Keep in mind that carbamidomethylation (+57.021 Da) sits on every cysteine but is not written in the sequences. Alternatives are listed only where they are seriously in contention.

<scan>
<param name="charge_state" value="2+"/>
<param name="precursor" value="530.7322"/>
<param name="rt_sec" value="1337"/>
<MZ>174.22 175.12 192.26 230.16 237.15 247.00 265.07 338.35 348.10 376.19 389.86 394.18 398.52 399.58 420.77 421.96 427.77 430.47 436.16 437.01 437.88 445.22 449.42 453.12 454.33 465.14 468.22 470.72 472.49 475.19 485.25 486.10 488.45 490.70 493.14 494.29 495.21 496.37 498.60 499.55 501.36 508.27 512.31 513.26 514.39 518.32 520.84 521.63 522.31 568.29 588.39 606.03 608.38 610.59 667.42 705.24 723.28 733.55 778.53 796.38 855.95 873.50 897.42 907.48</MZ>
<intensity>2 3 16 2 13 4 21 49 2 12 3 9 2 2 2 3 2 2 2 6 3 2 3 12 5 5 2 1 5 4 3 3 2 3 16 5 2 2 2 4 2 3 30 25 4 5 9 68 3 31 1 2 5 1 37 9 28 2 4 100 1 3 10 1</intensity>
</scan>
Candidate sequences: {"YTEVDDYR": 0.99}
Elemental formula: C46H65N11O18; Monoisotopic mass: 1059.4509 Da; Precursor error: -1.0 ppm; Share of listed intensity explained: 71%; Cleavages seen: 7 of 7; Observed mass: 1059.450 Da; Order not shown by the fragments: none
Peak labels: 175.12 y(1) | 237.15 a(2) | 247.00 b(2)-H2O | 265.07 b(2) | 338.35 y(2) | 376.19 b(3)-H2O | 394.18 b(3) | 436.16 y(3)-NH3 | 449.42 y(7)(2+) | 453.12 y(3) | 475.19 b(4)-H2O | 493.14 b(4) | 494.29 b(4) iso1 | 521.63 parent-H2O(2+) | 568.29 y(4) | 608.38 b(5) | 667.42 y(5) | 705.24 b(6)-H2O | 723.28 b(6) | 796.38 y(6) | 897.42 y(7)

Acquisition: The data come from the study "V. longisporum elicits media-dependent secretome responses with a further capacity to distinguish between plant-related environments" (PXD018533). The sample was obtained from Verticillium longisporum. Sample conditions: strain: Vl43; material: culture supernatant (exoproteome); medium: simulated xylem medium; time: 4 days in test medium after 4 days pre-culture. The peptides come from proteins digested with trypsin. Acquisition details: instrument LTQ Orbitrap Velos, fragmentation CID. The fragment scans are low resolution (about ±0.5 m/z).